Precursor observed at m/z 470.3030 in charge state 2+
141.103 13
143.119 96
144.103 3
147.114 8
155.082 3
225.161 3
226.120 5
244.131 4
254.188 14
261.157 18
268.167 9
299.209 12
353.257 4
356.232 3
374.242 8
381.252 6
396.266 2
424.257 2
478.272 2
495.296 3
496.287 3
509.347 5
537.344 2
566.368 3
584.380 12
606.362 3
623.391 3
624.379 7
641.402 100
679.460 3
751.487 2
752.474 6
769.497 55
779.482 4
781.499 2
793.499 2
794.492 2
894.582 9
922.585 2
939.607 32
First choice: [+57.0215]-LKGPLLNK
Conf.: 75%
Measured neutral mass: 938.591 Da
Labelled peaks:
141.103 13 unknown
143.119 96 a1
144.103 3 unknown
147.114 8 y1
155.082 3 internal-GP
225.161 3 unknown
226.120 5 unknown
244.131 4 y2-17
254.188 14 unknown
261.157 18 y2
268.167 9 internal-GPL
299.209 12 b2
353.257 4 unknown
356.232 3 b3
374.242 8 y3
381.252 6 internal-GPLL
396.266 2 internal-KGPL
424.257 2 unknown
478.272 2 unknown
495.296 3 unknown
496.287 3 unknown
509.347 5 unknown
537.344 2 unknown
566.368 3 b5
584.380 12 y5
606.362 3 unknown
623.391 3 unknown
624.379 7 y6-17
641.402 100 y6
679.460 3 b6
751.487 2 unknown
752.474 6 y7-17
769.497 55 y7
779.482 4 unknown
781.499 2 unknown
793.499 2 b7
794.492 2 unknown
894.582 9 unknown
922.585 2 unknown
939.607 32 prec

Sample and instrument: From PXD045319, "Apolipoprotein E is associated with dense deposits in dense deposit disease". Sample origin: Homo sapiens. Conditions of this sample: material: laser-microdissected glomeruli (FFPE kidney biopsy); clinical group: C3 glomerulonephritis. The digestion used trypsin.